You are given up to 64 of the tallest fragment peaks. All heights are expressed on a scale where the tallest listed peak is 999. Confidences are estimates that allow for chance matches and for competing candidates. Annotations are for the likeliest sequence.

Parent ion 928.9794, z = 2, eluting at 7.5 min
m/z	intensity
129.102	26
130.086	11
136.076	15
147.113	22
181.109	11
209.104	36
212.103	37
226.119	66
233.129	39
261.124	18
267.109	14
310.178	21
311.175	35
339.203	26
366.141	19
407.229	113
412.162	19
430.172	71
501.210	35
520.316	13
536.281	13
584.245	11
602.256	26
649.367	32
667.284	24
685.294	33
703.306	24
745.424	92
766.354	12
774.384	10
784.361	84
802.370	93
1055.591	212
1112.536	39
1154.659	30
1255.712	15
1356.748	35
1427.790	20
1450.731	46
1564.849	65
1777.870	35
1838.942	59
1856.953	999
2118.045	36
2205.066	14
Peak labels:
* 147.113 = y1
* 310.178 = y2
* 407.229 = y3
* 520.316 = y4
* 745.424 = y6
* 1055.591 = y9
* 1154.659 = y10
* 1255.712 = y11
* 1356.748 = y12
* 1427.790 = y13
* 1564.849 = y14
* 430.172 = b3
* 501.210 = b4
* 602.256 = b5
* 703.306 = b6
* 802.370 = b7
* 1112.536 = b10
* 1450.731 = b13
* 129.102 = y1-H2O
* 130.086 = y1-NH3
* 412.162 = b3-H2O
* 584.245 = b5-H2O
* 685.294 = b6-H2O
* 784.361 = b7-H2O
* 1856.953 = precursor
* 181.109 = int. HA-CO
* 209.104 = int. HA
* 212.103 = int. PN
* 226.119 = int. PQ
* 233.129 = int. PY-CO
* 261.124 = int. PY
* 267.109 = int. EH
* 339.203 = int. PQI
* 536.281 = int. PNVPQ
* 649.367 = int. PNVPQI
* 136.076 = imm Y
Top candidate: YEHATTVPNVPQIPYK (near certain, 99%)
Elemental formula: C86H129N21O25
Error: -1.4 ppm
Backbone bonds with an ion: 11 of 15
Peptide ends: one end was not made by the enzyme

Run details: Conditions of this sample: strain: Vero; material: cell culture supernatant; extract: SP3 bead-based trypsin digest. The digest was prepared with trypsin. The measurements were made on Q Exactive.